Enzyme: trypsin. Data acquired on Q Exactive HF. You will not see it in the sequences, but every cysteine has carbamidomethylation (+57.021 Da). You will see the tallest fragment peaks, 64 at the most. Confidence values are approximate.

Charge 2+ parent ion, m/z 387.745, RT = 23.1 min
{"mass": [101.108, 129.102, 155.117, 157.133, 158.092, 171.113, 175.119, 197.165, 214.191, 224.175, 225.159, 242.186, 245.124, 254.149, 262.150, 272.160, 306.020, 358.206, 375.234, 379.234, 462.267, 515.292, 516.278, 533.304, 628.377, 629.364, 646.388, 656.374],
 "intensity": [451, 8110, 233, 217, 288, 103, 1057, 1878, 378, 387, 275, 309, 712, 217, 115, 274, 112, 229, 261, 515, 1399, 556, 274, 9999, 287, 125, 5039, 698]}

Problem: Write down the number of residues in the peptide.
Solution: 7 residues long.

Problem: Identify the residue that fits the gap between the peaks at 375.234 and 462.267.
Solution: The residue mass of serine (S) is 87.032, which matches the gap of 87.033.

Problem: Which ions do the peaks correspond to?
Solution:
| m/z | ion |
|---|---|
| 101.108 | a1 |
| 158.092 | y1-NH3 |
| 175.119 | y1 |
| 214.191 | a2 |
| 224.175 | b2-H2O |
| 225.159 | b2-NH3 |
| 242.186 | b2 |
| 245.124 | y2-NH3 |
| 254.149 | int(IAS-H2O) |
| 262.150 | y2 |
| 272.160 | int(IAS) |
| 358.206 | y3-NH3 |
| 375.234 | y3 |
| 379.234 | p-NH3++ |
| 462.267 | y4 |
| 515.292 | y5-H2O |
| 516.278 | y5-NH3 |
| 533.304 | y5 |
| 628.377 | y6-H2O |
| 629.364 | y6-NH3 |
| 646.388 | y6 |

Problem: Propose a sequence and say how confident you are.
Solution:
1) KIASLSR	99%